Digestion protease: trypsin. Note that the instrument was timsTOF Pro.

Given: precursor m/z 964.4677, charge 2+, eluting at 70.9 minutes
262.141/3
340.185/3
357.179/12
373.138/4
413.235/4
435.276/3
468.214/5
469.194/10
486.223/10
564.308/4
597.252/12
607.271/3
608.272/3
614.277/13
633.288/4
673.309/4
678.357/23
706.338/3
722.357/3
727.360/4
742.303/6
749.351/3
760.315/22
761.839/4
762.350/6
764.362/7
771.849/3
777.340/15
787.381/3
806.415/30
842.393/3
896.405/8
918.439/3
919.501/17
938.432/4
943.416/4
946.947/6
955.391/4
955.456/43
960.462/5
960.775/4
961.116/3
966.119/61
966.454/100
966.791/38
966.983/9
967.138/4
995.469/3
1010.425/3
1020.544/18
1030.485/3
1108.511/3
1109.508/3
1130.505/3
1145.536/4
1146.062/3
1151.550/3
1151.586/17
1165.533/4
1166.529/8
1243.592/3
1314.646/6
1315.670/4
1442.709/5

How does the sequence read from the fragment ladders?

The precursor, m/z 964.4677 with charge state 2+, has neutral mass 1926.921 Da.

y ions read from the C-terminal end; the starting point is water plus a proton (19.018):
y ion 435.276: +416.258 = a gap (residues unknown)
y ion 564.308: +129.032 = E
y ion 678.357: +114.049 = N
y ion 806.415: +128.058 = Q
y ion 919.501: +113.086 = L/I
y ion 1020.544: +101.043 = T
y ion 1151.586: +131.042 = M
y ion 1314.646: +163.060 = Y
y ion 1442.709: +128.063 = Q
Step from the final y ion to the whole peptide (MH+): 485.22 = a gap (residues unknown)

b ions in order from the N-terminus, measured from a proton (1.007):
b ion 357.179: +356.172 = a gap (residues unknown)
b ion 486.223: +129.044 = E
b ion 614.277: +128.054 = Q
b ion 777.340: +163.063 = Y

So far the sequence reads <gap 356.172>EQYMTLQNE<gap 416.258>, with masses in place of the unread parts. L = Leu or Ile.

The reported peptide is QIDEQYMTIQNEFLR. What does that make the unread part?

The gap of 356.172 is QID, calculated 356.170.
The gap of 416.258 is FLR, calculated 416.254.
Peptide mass: 1926.915 Da (calculated).

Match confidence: firm, 99%
Annotation:
mz,ion
357.179,b(3)
373.138,internal DEQ
435.276,y(3)
468.214,b(4)-18
469.194,b(4)-17
486.223,b(4)
564.308,y(4)
597.252,b(5)-17
614.277,b(5)
678.357,y(5)
749.351,a(6)
760.315,b(6)-17
777.340,b(6)
806.415,y(6)
919.501,y(7)
955.456,precursor-18(2+)
1020.544,y(8)
1151.586,y(9)
1314.646,y(10)
1442.709,y(11)